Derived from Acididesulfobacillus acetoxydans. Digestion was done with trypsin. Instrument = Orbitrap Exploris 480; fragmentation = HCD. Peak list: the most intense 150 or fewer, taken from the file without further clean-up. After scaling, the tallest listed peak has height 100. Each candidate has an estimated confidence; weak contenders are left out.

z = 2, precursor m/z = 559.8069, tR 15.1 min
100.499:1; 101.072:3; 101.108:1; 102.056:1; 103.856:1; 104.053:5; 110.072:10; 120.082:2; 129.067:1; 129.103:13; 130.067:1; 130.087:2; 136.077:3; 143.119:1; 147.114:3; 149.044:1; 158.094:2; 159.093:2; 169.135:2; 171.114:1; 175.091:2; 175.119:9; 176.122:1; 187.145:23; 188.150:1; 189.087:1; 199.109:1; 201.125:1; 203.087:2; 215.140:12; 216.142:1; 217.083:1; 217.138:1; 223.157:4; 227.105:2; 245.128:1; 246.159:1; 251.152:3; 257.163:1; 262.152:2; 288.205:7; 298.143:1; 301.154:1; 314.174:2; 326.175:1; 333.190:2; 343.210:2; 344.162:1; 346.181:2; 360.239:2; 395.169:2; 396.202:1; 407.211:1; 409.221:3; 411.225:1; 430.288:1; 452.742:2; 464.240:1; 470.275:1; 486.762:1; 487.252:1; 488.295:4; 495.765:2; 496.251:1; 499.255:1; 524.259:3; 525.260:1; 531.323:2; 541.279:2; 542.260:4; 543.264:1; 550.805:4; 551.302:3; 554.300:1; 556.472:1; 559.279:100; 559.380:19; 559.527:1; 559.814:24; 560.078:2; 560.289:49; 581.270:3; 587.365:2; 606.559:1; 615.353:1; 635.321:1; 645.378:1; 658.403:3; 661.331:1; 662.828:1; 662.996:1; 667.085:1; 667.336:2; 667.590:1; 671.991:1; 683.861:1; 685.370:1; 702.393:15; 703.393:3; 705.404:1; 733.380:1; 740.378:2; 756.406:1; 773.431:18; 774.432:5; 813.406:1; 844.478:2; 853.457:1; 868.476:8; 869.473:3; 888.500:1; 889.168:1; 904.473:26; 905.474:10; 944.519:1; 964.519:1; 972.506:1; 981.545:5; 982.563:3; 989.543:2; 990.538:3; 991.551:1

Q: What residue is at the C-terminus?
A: It is arginine (R).

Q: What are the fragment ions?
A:
104.053  imm(M)
158.094  y1-NH3
175.091  internal MA-CO
175.119  y1
176.122  y1+i
187.145  a2
188.150  a2+i
203.087  internal MA
215.140  b2
216.142  b2+i
246.159  y2
257.163  y5-H2O²⁺
346.181  b3
430.288  y4
452.742  y9²⁺
531.323  y5
550.805  precursor-H2O²⁺
551.302  precursor-H2O²⁺+i
645.378  y6
685.370  y7-NH3
702.393  y7
703.393  y7+i
756.406  y8-NH3
773.431  y8
774.432  y8+i
904.473  y9
905.474  y9+i

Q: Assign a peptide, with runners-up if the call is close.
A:
#1 TLMAGNTAIAR (prob. 99%)
Likely interfering peptide: GAEHPHLAQKPEVWAVQGKR, 4+, precursor 560.31. Ions: b2 129.067, y3 360.239, b4 395.169, y4 488.295, y5 587.365, y6 658.403, b8 813.406, y7 844.478